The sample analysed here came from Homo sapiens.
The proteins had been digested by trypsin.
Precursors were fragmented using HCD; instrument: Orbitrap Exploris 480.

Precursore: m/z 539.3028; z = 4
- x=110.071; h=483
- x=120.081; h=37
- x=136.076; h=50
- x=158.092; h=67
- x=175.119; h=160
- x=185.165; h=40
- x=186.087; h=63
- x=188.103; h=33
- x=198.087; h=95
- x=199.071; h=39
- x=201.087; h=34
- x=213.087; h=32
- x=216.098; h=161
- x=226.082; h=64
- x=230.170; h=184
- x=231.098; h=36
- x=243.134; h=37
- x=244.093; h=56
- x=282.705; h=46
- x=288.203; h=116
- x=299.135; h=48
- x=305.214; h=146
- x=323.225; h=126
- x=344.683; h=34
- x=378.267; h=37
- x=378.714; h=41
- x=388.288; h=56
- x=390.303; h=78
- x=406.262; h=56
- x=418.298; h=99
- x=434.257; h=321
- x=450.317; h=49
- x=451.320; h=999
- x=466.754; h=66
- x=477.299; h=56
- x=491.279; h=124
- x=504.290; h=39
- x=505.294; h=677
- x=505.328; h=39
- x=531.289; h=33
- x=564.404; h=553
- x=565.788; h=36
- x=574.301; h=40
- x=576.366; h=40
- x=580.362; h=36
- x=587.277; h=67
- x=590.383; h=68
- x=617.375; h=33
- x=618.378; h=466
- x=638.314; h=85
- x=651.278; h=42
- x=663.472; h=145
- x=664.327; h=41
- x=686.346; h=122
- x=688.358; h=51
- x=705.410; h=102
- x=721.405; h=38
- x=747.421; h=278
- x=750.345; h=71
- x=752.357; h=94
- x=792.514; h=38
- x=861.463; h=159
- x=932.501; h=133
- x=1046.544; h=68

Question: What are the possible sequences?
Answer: [TMTpro]-EALENANTNTEVLK[TMTpro] - high, 99%

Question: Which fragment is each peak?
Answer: int(NA-CO) at 158.092, int(NA) at 186.087, int(NT-CO) at 188.103, int(NT-H2O) at 198.087, int(TE-H2O) at 213.087, int(NT) at 216.098, int(EN-H2O) at 226.082, int(TE) at 231.098, int(LE) at 243.134, int(EN) at 244.093, y2 2+ at 282.705, intact tag at 305.214, a1 at 406.262, b1 at 434.257, y1 at 451.320, a2 at 477.299, b2 at 505.294, y2 at 564.404, a3 at 590.383, b3 at 618.378, y3 at 663.472, b4 at 747.421, y4 at 792.514, b5 at 861.463, b6 at 932.501, b7 at 1046.544

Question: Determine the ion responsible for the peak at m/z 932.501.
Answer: m/z 932.501 is b6: the first 6 residues (EALENA), charge 1+.

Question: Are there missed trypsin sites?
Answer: The peptide contains none.

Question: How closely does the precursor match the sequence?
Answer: m/z (calc) = 539.3029; error = -0.2 ppm.

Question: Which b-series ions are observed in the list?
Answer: b1, b2, b3, b4, b5, b6 and b7.